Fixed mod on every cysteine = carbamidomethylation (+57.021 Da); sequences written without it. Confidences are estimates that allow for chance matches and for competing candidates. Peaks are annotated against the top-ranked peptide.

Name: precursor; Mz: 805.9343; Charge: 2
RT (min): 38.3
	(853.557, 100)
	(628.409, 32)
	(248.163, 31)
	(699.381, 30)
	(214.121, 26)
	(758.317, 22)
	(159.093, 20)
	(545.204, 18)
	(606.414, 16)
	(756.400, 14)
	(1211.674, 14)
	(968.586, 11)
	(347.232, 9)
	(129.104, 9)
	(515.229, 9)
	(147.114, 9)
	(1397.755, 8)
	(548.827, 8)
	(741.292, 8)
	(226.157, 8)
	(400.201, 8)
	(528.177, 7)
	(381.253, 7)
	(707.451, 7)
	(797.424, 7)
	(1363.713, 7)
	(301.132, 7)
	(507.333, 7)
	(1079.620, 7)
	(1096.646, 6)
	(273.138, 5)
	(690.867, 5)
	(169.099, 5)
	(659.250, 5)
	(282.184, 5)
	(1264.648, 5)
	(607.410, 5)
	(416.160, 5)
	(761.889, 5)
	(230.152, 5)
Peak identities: 129.10 (y1-H2O), 147.11 (y1), 159.09 (Imm-W), 169.10 (internal-PA), 214.12 (b2), 226.16 (internal-PK), 230.15 (y2-H2O), 248.16 (y2), 273.14 (internal-NW-CO), 282.18 (internal-PAL), 301.13 (internal-NW), 347.23 (y3), 381.25 (internal-PALV), 400.20 (b3), 416.16 (internal-NWD), 507.33 (internal-PKPAL), 515.23 (b4), 545.20 (internal-WDQD), 548.83 (y10^2+), 628.41 (y6), 690.87 (y12-NH3^2+), 699.38 (y12^2+), 741.29 (b6-NH3), 756.40 (y13^2+), 758.32 (b6), 797.42 (precursor-NH3^2+), 853.56 (y8), 968.59 (y9), 1079.62 (y10-NH3), 1096.65 (y10), 1211.67 (y11), 1264.65 (b11), 1363.71 (b12), 1397.76 (y12)
Sequence: VNWDQDPKPALVTK
Confidence: almost certain
Other candidates: nothing close
Mods: none | Chemical formula: C73H115N19O22 | Calculated mass: 1609.8464 Da | Bond coverage: 10 of 13 | Protein match: Receptor-interacting serine/threonine-protein kinase 3 (RIPK3, Q9Y572) | Position in protein: 82-95 | Residues the ladder does not order: P7-K8, P9-L11

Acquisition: The sample material stems from Homo sapiens. Proteolysis was carried out with trypsin. The method of fragmentation was HCD.